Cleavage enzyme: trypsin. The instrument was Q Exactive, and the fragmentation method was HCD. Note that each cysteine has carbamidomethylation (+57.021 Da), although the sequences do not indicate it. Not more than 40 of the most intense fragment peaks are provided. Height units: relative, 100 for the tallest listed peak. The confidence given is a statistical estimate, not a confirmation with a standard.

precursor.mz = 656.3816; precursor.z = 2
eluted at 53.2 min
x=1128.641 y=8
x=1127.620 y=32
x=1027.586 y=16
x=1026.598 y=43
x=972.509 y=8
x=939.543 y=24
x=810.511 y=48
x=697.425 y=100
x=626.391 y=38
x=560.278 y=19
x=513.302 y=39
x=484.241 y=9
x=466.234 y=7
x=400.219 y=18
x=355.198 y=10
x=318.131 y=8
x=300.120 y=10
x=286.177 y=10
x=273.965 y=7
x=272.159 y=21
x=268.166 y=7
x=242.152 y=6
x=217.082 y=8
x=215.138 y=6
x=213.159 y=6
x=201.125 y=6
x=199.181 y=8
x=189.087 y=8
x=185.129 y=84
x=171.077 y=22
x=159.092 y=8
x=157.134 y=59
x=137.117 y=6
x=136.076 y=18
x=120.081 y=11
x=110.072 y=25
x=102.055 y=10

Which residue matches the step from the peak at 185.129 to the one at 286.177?
Spacing 101.048 -> threonine (T), residue mass 101.048.

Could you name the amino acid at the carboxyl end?
Arginine (R)

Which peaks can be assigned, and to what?
y_2 272.16
y_3 400.22
y_4 513.30
y_5 626.39
y_6 697.43
y_7 810.51
y_8 939.54
y_9 1026.60
b_2 185.13
b_3 286.18
b_11 1127.62
b_3-H2O 268.17
b_4-H2O 355.20
b_5-H2O 484.24
a_2 157.13
int. TS-H2O 171.08
int. TS 189.09
int. LT 215.14
int. SE 217.08
int. LQ 242.15
int. TSE-H2O 300.12
int. TSE 318.13
E immonium 102.06

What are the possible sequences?
- ALTSEIALLQSR(+10) (99%)